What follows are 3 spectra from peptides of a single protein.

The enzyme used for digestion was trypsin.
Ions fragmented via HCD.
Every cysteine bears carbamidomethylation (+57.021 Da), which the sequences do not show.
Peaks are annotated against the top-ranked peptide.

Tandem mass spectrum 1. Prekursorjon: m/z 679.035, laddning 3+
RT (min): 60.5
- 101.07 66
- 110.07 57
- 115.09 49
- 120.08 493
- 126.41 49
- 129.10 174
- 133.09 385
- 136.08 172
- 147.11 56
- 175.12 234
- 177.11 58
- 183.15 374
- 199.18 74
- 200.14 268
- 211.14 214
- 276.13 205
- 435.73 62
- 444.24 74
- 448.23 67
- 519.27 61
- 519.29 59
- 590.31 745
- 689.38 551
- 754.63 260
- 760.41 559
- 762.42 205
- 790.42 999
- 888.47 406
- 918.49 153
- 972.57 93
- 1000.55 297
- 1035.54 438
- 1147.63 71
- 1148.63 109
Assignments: y(1) (175.12), y(3) (448.23), y(4) (519.27), y(5) (590.31), y(6) (689.38), y(7) (760.41), y(8) (888.47), y(9) (1035.54), y(10) (1148.63), b(7) (790.42), b(8) 2+ (444.24), b(9) (1000.55), b(10) (1147.63), a(9) (972.57), int. PL-CO (183.15), int. PL (211.14), int. FQ (276.13), Imm-Q (101.07), Imm-F (120.08)
Best candidate: LRASFSQPLFQAVAAICR - 99%

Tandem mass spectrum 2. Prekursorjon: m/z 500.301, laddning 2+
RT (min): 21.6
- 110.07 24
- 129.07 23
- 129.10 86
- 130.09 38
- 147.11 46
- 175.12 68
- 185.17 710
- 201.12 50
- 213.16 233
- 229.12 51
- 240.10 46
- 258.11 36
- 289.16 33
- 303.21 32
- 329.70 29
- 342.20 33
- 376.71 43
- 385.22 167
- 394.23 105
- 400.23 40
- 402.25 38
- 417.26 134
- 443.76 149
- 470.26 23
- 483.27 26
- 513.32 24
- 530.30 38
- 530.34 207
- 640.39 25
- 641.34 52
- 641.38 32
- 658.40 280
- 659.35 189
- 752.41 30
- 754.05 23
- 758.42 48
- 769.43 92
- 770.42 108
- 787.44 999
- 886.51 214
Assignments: y(1) (147.11), y(2) (303.21), y(3) (417.26), y(4) (530.34), y(5) (658.40), y(5) 2+ (329.70), y(6) (787.44), y(6) 2+ (394.23), y(7) (886.51), y(7) 2+ (443.76), b(2) (213.16), b(3) (342.20), b(4) (470.26), y(1)-H2O (129.10), y(1)-NH3 (130.09), y(3)-NH3 (400.23), y(4)-NH3 (513.32), y(6)-H2O (769.43), y(6)-NH3 (770.42), y(6)-H2O 2+ (385.22), a(2) (185.17), int. VE-CO (201.12), int. VE (229.12), int. EQ-H2O (240.10), int. EQ (258.11)
Best candidate: IVEQINRK - 99%

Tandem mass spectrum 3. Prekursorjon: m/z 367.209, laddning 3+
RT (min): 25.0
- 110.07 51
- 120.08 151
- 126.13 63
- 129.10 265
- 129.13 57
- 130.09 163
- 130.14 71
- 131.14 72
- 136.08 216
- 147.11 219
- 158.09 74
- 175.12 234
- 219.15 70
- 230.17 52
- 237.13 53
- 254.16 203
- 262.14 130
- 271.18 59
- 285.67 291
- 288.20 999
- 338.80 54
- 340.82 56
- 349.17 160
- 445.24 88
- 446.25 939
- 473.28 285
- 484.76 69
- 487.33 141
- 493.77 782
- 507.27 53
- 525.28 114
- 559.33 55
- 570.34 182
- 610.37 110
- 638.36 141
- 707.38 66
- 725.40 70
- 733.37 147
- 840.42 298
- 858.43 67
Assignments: y(1) (147.11), y(2) (262.14), y(3) (349.17), y(7) (733.37), y(8) 2+ (445.24), y(9) 2+ (493.77), b(6) (638.36), y(1)-H2O (129.10), y(1)-NH3 (130.09), y(9)-H2O 2+ (484.76), b(3)-H2O 2+ (175.12), a(6) (610.37), int. PRPSS (525.28)
Best candidate: LPRPSSLSDK - 99%

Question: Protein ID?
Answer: Fermitin family homolog 3 (FERMT3, Q86UX7, Homo sapiens).

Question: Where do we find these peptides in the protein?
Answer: IVEQINRK (49-56), LRASFSQPLFQAVAAICR (112-129), LPRPSSLSDK (213-222).

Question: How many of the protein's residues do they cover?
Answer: They cover 5% of the protein, 36 of its 667 residues.